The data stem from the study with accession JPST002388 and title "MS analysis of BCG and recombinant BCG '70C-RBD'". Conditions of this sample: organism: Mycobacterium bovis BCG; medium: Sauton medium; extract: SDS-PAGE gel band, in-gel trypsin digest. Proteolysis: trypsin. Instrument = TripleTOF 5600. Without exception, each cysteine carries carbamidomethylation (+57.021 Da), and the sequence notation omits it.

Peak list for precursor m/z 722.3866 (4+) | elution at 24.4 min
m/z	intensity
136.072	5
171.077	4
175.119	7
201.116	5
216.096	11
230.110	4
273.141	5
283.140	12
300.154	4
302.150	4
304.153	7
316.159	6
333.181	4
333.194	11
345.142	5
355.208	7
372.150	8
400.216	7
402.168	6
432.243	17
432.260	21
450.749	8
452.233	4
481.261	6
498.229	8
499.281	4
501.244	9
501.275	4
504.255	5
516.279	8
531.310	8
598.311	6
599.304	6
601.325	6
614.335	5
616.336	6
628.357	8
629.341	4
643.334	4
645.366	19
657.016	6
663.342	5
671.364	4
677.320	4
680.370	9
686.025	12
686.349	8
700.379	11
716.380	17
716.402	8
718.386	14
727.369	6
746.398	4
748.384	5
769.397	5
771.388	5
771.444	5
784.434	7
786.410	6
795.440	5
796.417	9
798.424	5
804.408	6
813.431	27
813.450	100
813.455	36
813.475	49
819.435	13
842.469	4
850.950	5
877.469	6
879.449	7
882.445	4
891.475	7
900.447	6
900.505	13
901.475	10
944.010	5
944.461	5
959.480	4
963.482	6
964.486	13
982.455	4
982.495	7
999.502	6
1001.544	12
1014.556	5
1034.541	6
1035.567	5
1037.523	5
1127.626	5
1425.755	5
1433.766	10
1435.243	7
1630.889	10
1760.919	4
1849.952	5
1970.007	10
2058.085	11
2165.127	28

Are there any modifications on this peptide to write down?
No, none.

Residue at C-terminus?
Arginine, i.e. R.

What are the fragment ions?
175.119 is y1 +R | 333.194 is y3 +GT | 432.260 is y4 +V | 531.310 is y5 +V | 645.366 is y6 +N | 716.402 is y7 +A | 813.455 is y8 +P | 900.505 is y9 +S | 450.749 is y9++ | 1001.544 is y10 +T | 501.275 is y10++ | 629.341 is y13++ +AGQ | 1970.007 is y19 | 795.440 is y23+++ | 216.096 is b2 +TN | 616.336 is b6 | 804.408 is b8 +TS | 716.380 is b13++ | 850.950 is b16++ +VVA | 879.449 is b17++ +G | 1037.523 is b20++ +QTS | 316.159 is y3-NH3 | 628.357 is y6-NH3 | 796.417 is y8-NH3 | 882.445 is y9-H2O | 1127.626 is y22-NH3++ | 372.150 is b4-H2O | 598.311 is b6-H2O | 599.304 is b6-NH3 | 700.379 is b7-NH3 | 786.410 is b8-H2O | 900.447 is b9-NH3 | 842.469 is b16-NH3++ | 283.140 is internal PAN | 501.244 is internal TYHV

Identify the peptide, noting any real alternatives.
TNSSLLTSILTYHVVAGQTSPANVVGTR
How sure: confident
Another precursor seems to contribute: QVATDLAAQTMAGSAAM(ox)LLER [z=3] - 400.216 is b4 | 819.435 is y7 | 963.482 is y9 | 999.502 is b10 | 1034.541 is y10